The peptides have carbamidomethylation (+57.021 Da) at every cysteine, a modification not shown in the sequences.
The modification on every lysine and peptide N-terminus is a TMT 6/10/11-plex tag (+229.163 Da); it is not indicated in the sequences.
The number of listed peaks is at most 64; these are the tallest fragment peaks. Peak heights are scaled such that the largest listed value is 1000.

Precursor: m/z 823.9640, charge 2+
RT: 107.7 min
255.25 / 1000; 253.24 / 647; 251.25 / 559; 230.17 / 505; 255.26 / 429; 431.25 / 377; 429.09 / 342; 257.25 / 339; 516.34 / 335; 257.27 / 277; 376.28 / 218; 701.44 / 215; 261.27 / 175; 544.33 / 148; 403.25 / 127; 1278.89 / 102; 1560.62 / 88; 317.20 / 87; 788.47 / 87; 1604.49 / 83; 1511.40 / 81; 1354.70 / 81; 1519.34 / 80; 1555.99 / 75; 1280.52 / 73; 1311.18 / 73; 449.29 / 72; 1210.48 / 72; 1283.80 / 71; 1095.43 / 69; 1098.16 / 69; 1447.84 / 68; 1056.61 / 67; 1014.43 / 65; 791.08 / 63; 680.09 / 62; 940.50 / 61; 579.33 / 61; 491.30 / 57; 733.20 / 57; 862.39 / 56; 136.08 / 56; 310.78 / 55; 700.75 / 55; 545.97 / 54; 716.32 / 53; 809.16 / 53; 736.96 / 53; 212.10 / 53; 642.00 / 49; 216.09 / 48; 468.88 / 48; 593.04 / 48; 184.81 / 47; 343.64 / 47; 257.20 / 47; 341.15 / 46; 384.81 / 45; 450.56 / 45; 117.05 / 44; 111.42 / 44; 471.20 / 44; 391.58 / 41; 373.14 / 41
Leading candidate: SNLPSMSPIDK (99%)
Modified residues: only the fixed ones | Formula: C66[13C]8H125N15[15N]2O22S | Share of listed intensity explained: 25% | Cleavages seen: 7 of 10 | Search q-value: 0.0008 | Precursor neutral mass: 1645.913 Da | Order not shown by the fragments: P4-M6, P8-I9
Peaks accounted for:
230.17	cleaved tag
317.20	b1
376.28	y1
403.25	a2
431.25	b2
491.30	y2
516.34	a3
544.33	b3
701.44	y4
788.47	y5

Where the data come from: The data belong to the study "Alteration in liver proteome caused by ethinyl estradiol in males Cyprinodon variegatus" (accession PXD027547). The specimen is from Cyprinodon variegatus. Experimental condition: run type: fraction series; material: liver; sex: male; TMT mix: 5 ethinyl estradiol 100 ng/L pools and 5 solvent control (DMSO) pools; time: 7 days exposure. The protease used was trypsin. The instrument used was LTQ Orbitrap Elite.